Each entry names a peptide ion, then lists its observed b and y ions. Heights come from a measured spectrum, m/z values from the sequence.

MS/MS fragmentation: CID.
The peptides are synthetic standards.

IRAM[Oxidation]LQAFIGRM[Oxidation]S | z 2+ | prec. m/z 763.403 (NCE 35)
1273.720[20] (b11)
1256.613[13] (y11)
1185.575[40] (y10)
1117.619[13] (b10)
1060.597[13] (b9)
1038.540[4] (y9)
947.513[8] (b8)
925.456[4] (y8)
800.445[6] (b7)
797.397[4] (y7)
729.408[11] (b6)
726.360[20] (y6)
710.881[100] (b12^2)
637.364[35] (b11^2)
628.810[9] (y11^2)
601.349[10] (b5)
593.291[9] (y10^2)
579.292[15] (y5)
559.313[10] (b10^2)
488.265[16] (b4)
474.260[4] (b8^2)
466.208[11] (y4)
463.232[2] (y8^2)
409.186[2] (y3)
399.202[3] (y7^2)
365.207[7] (b6^2)
363.684[2] (y6^2)
341.230[5] (b3)
270.192[2] (b2)
253.085[14] (y2)

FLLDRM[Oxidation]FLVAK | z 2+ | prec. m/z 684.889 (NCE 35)
1222.665[59] (b10)
1221.702[1] (y10)
1151.628[100] (b9)
1108.618[9] (y9)
1052.560[47] (b8)
995.534[7] (y8)
939.476[21] (b7)
880.507[29] (y7)
792.407[8] (b6)
724.406[4] (y6)
645.372[10] (b5)
611.836[10] (b10^2)
611.355[10] (y10^2)
577.371[6] (y5)
576.318[9] (b9^2)
554.813[17] (y9^2)
526.784[16] (b8^2)
498.271[5] (y8^2)
489.271[18] (b4)
470.241[12] (b7^2)
440.757[21] (y7^2)
430.302[8] (y4)
396.707[2] (b6^2)
374.244[4] (b3)
323.190[1] (b5^2)
317.218[18] (y3)
261.160[12] (b2)
218.150[30] (y2)

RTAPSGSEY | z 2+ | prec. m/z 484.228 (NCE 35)
786.374[100] (b8)
710.299[2] (y7)
657.331[19] (b7)
639.262[22] (y6)
570.299[6] (b6)
542.209[1] (y5)
513.278[4] (b5)
455.177[3] (y4)
426.246[1] (b4)
398.156[2] (y3)
393.691[16] (b8^2)
329.193[24] (b3)
329.169[24] (b7^2)
311.124[7] (y2)
258.156[3] (b2)
257.143[1] (b5^2)
182.081[39] (y1)

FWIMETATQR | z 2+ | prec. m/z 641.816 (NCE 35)
1135.556[5] (y9)
1108.513[5] (b9)
980.455[4] (b8)
949.477[100] (y8)
879.407[12] (b7)
836.393[80] (y7)
808.370[14] (b6)
707.322[17] (b5)
705.353[45] (y6)
578.280[14] (b4)
576.310[38] (y5)
568.282[12] (y9^2)
475.262[24] (y4)
475.242[24] (y8^2)
447.239[35] (b3)
404.225[21] (y3)
353.180[2] (y6^2)
334.155[64] (b2)
303.178[4] (y2)
288.659[3] (y5^2)

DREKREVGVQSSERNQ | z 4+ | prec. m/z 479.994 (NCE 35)
901.467[1] (y15^2)
885.946[1] (b15^2)
848.386[1] (y7)
823.416[1] (y14^2)
814.417[1] (b6)
758.895[1] (y13^2)
750.874[1] (b13^2)
720.327[26] (y6)
686.352[3] (b12^2)
685.374[1] (b5)
642.836[7] (b11^2)
633.295[21] (y5)
601.314[1] (y15^3)
599.320[26] (b10^2)
590.966[10] (b15^3)
552.952[14] (b14^3)
552.276[2] (y10^2)
549.280[2] (y14^3)
546.263[26] (y4)
535.291[12] (b9^2)
529.273[3] (b4)
506.266[2] (y13^3)
500.918[19] (b13^3)
485.757[2] (b8^2)
463.567[3] (y12^3)
457.904[46] (b12^3)
457.246[1] (b7^2)
428.893[36] (b11^3)
424.696[5] (y7^2)
417.220[27] (y3)
407.712[3] (b6^2)
401.178[6] (b3)
399.883[100] (b10^3)
360.667[11] (y6^2)
357.196[3] (b9^3)
343.191[2] (b5^2)
324.174[1] (b8^3)
317.151[10] (y5^2)
273.635[1] (y4^2)
272.144[1] (b6^3)
272.135[1] (b2)
265.140[1] (b4^2)
261.119[2] (y2)
209.114[1] (y3^2)
201.093[1] (b3^2)
147.076[2] (y1)

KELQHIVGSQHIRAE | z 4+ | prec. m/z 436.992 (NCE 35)
1120.611[1] (b10)
1109.606[1] (y10)
996.522[1] (y9)
992.552[1] (b9)
905.520[1] (b8)
897.454[1] (y8)
848.499[1] (b7)
840.432[1] (y7)
763.931[1] (b13^2)
753.400[1] (y6)
749.430[1] (b6)
744.408[1] (y13^2)
687.865[1] (y12^2)
685.881[1] (b12^2)
636.346[12] (b5)
629.339[3] (b11^2)
625.342[7] (y5)
623.836[5] (y11^2)
560.809[3] (b10^2)
555.307[26] (y10^2)
539.622[45] (y14^3)
509.623[3] (b13^3)
499.287[100] (b4)
498.765[100] (y9^2)
496.780[20] (b9^2)
488.283[19] (y4)
458.913[1] (y12^3)
457.589[2] (b12^3)
453.264[6] (b8^2)
449.230[25] (y8^2)
424.753[1] (b7^2)
419.895[8] (b11^3)
377.204[1] (y6^2)
375.219[22] (b6^2)
375.199[22] (y3)
374.208[1] (b10^3)
371.229[6] (b3)
332.846[1] (y9^3)
331.522[1] (b9^3)
318.677[7] (b5^2)
313.174[10] (y5^2)
283.504[1] (b7^3)
258.145[1] (b2)
251.805[1] (y6^3)
250.482[1] (b6^3)
250.147[1] (b4^2)
244.645[1] (y4^2)
219.098[1] (y2)
209.119[1] (y5^3)
188.103[1] (y3^2)
186.118[1] (b3^2)
148.060[1] (y1)

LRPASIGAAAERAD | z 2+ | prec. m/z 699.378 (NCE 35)
1128.564[100] (y12)
1037.574[23] (b11)
1031.512[3] (y11)
960.474[12] (y10)
908.531[8] (b10)
873.442[6] (y9)
837.494[9] (b9)
766.457[8] (b8)
760.358[18] (y8)
703.337[1] (y7)
695.420[1] (b7)
642.836[9] (y13^2)
638.398[5] (b6)
632.860[48] (b13^2)
632.300[7] (y6)
597.341[71] (b12^2)
564.786[6] (y12^2)
561.263[4] (y5)
525.314[3] (b5)
516.259[1] (y11^2)
490.226[2] (y4)
454.769[2] (b10^2)
438.282[2] (b4)
437.225[1] (y9^2)
419.251[2] (b9^2)
383.732[2] (b8^2)
367.245[1] (b3)
361.183[11] (y3)
352.172[1] (y7^2)
348.214[1] (b7^2)
270.192[18] (b2)
205.082[1] (y2)

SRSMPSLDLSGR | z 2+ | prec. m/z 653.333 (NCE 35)
1131.546[6] (b11)
1074.525[4] (b10)
1062.525[24] (y10)
987.493[5] (b9)
975.493[8] (y9)
874.409[98] (b8)
844.452[42] (y8)
759.382[5] (b7)
747.400[2] (y7)
660.367[1] (y6)
609.817[2] (y11^2)
566.277[2] (b11^2)
559.266[2] (b5)
547.283[5] (y5)
537.766[1] (b10^2)
531.766[1] (y10^2)
494.250[1] (b9^2)
488.250[1] (y9^2)
462.213[7] (b4)
437.708[1] (b8^2)
432.257[100] (y4)
422.730[4] (y8^2)
374.203[1] (y7^2)
331.172[4] (b3)
319.172[2] (y3)
244.140[5] (b2)
232.140[2] (y2)

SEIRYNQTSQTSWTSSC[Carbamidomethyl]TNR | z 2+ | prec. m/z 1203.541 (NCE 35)
1920.814[6] (y16)
1769.809[3] (b15)
1757.751[5] (y15)
1682.777[2] (b14)
1581.729[5] (b13)
1515.649[7] (y13)
1414.602[3] (y12)
1395.650[3] (b12)
1327.570[4] (y11)
1308.618[2] (b11)
1207.570[2] (b10)
1116.485[2] (b19^2)
1098.463[11] (y9)
1095.503[100] (y18^2)
1079.512[5] (b9)
1059.463[1] (b18^2)
1011.431[5] (y8)
992.480[3] (b8)
891.432[5] (b7)
885.408[2] (b15^2)
825.352[8] (y7)
822.358[1] (y14^2)
791.368[1] (b13^2)
763.373[3] (b6)
758.328[2] (y13^2)
724.304[5] (y6)
707.804[2] (y12^2)
698.329[1] (b12^2)
649.330[1] (b5)
637.272[3] (y5)
604.289[1] (b10^2)
550.240[1] (y4)
486.267[1] (b4)

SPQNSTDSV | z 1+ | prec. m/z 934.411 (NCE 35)
847.379[13] (y8)
817.332[33] (b8)
750.326[27] (y7)
730.300[100] (b7)
622.268[16] (y6)
615.273[12] (b6)
514.226[17] (b5)
508.225[1] (y5)
427.194[25] (b4)
313.151[6] (b3)

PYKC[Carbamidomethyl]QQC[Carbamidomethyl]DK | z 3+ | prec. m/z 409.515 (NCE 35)
838.318[1] (y6)
805.366[1] (b6)
678.288[1] (y5)
677.308[3] (b5)
565.242[100] (y8^2)
550.229[36] (y4)
549.249[20] (b4)
540.716[20] (b8^2)
483.710[56] (y7^2)
422.170[7] (y3)
419.663[7] (y6^2)
389.218[35] (b3)
339.157[8] (b5^2)
275.618[4] (y4^2)
275.128[4] (b4^2)
262.140[3] (y2)
261.123[8] (b2)
195.113[1] (b3^2)
147.113[4] (y1)
131.574[1] (y2^2)

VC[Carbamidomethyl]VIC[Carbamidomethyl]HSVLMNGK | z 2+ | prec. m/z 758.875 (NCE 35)
1370.638[20] (b12)
1313.616[26] (b11)
1257.644[51] (y11)
1199.573[33] (b10)
1158.576[73] (y10)
1068.533[77] (b9)
1045.492[100] (y9)
955.449[42] (b8)
885.461[78] (y8)
856.380[19] (b7)
769.348[26] (b6)
748.402[64] (y7)
709.341[59] (y12^2)
685.823[25] (b12^2)
661.370[20] (y6)
632.289[11] (b5)
629.326[81] (y11^2)
600.290[15] (b10^2)
562.302[66] (y5)
523.250[7] (y9^2)
478.228[10] (b8^2)
472.259[21] (b4)
449.218[43] (y4)
443.234[14] (y8^2)
428.694[9] (b7^2)
385.178[6] (b6^2)
359.175[37] (b3)
331.189[5] (y6^2)
318.177[16] (y3)
260.106[40] (b2)

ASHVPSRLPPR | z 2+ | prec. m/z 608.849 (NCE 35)
1058.622[1] (y9)
1042.579[16] (b10)
945.526[10] (b9)
921.563[11] (y8)
848.474[53] (b8)
822.494[99] (y7)
735.390[36] (b7)
725.442[9] (y6)
638.410[5] (y5)
579.289[21] (b6)
573.331[29] (y10^2)
529.815[26] (y9^2)
521.793[12] (b10^2)
492.257[15] (b5)
482.309[26] (y4)
473.267[14] (b9^2)
461.285[20] (y8^2)
424.741[5] (b8^2)
411.751[21] (y7^2)
395.204[59] (b4)
369.224[43] (y3)
368.198[5] (b7^2)
363.224[1] (y6^2)
319.708[1] (y5^2)
296.135[100] (b3)
290.148[2] (b6^2)
272.172[6] (y2)
175.119[7] (y1)